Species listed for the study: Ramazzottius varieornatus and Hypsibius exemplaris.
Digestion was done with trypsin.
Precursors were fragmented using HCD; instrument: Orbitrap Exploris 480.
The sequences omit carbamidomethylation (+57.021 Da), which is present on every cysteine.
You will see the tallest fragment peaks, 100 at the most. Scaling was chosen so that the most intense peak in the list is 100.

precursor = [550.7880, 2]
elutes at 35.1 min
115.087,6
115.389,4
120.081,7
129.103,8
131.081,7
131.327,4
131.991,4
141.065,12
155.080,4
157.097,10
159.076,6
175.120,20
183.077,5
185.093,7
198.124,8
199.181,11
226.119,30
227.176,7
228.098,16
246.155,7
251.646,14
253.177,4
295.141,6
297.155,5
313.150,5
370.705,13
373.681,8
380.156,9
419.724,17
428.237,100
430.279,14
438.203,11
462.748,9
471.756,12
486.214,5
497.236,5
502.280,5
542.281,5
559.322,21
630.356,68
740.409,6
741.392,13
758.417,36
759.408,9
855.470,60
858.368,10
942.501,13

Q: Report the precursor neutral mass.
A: Result 1099.561 Da; calc: (m/z − 1.00728) × 2.

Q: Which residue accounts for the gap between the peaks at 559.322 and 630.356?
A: Here the gap is 71.034, a match for alanine (A) with its residue mass of 71.037.

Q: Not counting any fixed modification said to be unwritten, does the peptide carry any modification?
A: Modifications to report: none.

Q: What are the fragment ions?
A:
y1+ +R	175.12
y2+ +A	246.16
y4+ +AL	430.28
y5+ +E	559.32
y6+ +A	630.36
y7+ +Q	758.42
y8+ +P	855.47
y8++	428.24
y9+ +S	942.50
y9++	471.76
b2+ +GT	159.08
y7-H2O+	740.41
y7-NH3+	741.39
y7-H2O++	370.71
y8-NH3++	419.72
y9-H2O++	462.75
b2-H2O+	141.07
b3-H2O+	228.10
a2+	131.08
parent-NH3++	542.28
SP-CO internal	157.10
SP internal	185.09
PQ-CO internal	198.12
PQ internal	226.12
SPQ-H2O internal	295.14
PQA internal	297.16
SPQ internal	313.15
PQAEA internal	497.24

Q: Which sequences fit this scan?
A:
- GTSPQAEALAR (99%)

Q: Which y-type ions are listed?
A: y1, y2, y4, y5, y6, y7, y8 and y9.

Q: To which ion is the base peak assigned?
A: m/z 428.237 is due to y8++, that is, the last 8 residues (PQAEALAR), charge 2+.

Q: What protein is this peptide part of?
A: Vinculin (RvY_00232, A0A1D1UCH8, Ramazzottius varieornatus), residues 343 to 353; the same sequence is also encoded elsewhere (other genes: 1).

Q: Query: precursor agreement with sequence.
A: The calculated m/z equals 550.7884; accordingly, the error equals -0.7 ppm.